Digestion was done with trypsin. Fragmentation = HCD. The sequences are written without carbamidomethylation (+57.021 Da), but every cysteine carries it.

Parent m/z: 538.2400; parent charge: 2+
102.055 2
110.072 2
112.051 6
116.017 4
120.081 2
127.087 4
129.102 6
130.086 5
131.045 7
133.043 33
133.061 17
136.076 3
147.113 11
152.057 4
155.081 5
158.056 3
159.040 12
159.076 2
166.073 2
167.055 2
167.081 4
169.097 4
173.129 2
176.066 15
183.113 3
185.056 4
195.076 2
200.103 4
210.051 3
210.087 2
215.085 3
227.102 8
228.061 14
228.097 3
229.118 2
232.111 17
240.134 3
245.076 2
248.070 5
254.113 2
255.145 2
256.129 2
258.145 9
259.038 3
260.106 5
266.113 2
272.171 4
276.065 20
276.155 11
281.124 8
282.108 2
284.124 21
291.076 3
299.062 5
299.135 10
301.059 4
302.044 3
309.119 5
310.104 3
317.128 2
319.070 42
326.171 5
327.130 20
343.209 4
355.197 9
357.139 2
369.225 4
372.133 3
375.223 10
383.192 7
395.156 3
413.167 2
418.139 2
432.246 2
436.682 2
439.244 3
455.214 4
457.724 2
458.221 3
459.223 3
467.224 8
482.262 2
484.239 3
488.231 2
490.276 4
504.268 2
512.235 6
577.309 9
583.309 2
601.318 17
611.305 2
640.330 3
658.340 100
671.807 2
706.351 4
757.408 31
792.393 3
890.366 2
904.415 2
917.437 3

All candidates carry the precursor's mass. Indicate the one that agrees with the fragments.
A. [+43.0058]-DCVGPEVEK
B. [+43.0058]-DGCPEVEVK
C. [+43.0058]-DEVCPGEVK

[+43.0058]-DCVGPEVEK, candidate A.

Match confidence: very strong, 99%
Peak assignments:
102.055	immonium E
129.102	y1-H2O
130.086	y1-NH3
131.045	a1
133.043	immonium C(cam)
147.113	y1
159.040	b1
258.145	y2-H2O
266.113	int(GPE-H2O)
276.155	y2
284.124	int(GPE)
291.076	a2
301.059	b2-H2O
317.128	int(CVG)
319.070	b2
326.171	int(PEV)
375.223	y3
383.192	int(VGPE)
418.139	b3
455.214	int(PEVE)
459.223	y8^2
504.268	y4
583.309	y5-H2O
601.318	y5
640.330	y6-H2O
658.340	y6
757.408	y7
917.437	y8